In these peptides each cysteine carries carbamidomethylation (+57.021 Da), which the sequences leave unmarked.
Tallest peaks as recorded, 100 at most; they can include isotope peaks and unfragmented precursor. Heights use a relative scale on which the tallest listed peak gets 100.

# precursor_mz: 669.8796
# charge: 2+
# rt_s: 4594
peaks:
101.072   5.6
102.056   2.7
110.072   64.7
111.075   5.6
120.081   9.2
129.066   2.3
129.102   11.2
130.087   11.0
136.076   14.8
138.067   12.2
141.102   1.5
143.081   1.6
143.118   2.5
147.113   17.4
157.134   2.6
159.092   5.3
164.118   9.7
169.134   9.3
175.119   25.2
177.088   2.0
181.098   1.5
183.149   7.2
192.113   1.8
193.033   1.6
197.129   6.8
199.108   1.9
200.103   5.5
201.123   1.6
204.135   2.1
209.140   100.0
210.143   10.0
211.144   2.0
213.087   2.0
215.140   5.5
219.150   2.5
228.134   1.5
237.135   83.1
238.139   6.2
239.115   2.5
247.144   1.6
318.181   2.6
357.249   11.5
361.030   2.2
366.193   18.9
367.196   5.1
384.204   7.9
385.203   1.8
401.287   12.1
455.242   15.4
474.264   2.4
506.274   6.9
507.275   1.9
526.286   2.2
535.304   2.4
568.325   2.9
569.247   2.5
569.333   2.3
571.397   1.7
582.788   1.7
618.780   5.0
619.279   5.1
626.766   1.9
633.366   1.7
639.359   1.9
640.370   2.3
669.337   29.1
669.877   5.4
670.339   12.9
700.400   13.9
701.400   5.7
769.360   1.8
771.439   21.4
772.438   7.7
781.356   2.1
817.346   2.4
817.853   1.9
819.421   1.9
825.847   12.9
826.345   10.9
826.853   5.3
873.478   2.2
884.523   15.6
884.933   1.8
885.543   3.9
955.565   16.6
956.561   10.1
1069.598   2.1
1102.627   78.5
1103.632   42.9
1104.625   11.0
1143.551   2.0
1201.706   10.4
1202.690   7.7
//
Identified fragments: {"175.119": "y1 +R", "401.287": "y3 +LI", "700.400": "y6 +PSD", "771.439": "y7 +A", "884.523": "y8 +I", "955.565": "y9 +A", "1102.627": "y10 +F", "1201.706": "y11 +V", "237.135": "b2 +HV", "384.204": "b3 +F", "455.242": "b4 +A", "568.325": "b5 +I", "639.359": "b6 +A", "526.286": "b10²⁺", "366.193": "b3-H2O", "209.140": "a2", "219.150": "int. VF-CO", "247.144": "int. VF", "318.181": "int. VFA", "110.072": "immonium H", "120.081": "immonium F", "111.075": "immonium H M+1", "210.143": "a2 M+1", "211.144": "a2 M+2", "238.139": "b2 M+1", "367.196": "b3-H2O M+1", "701.400": "y6 M+1", "772.438": "y7 M+1", "956.561": "y9 M+1", "1103.632": "y10 M+1"}
Call: HVFAIAPSDLIR
Confidence in the match: 99%
Next best: none found
Elemental formula: C62H99N17O16; Explained intensity: 65%; Bond coverage: 9 of 11; Protein match: YbaK/prolyl-tRNA synthetase associated region (Pden_2512, A1B505); Precursor neutral mass: 1337.745 Da

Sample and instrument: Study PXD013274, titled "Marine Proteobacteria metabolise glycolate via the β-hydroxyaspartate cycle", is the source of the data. The sample was sourced from Paracoccus denitrificans PD1222. The protease used was trypsin. Instrument for these spectra: Q Exactive.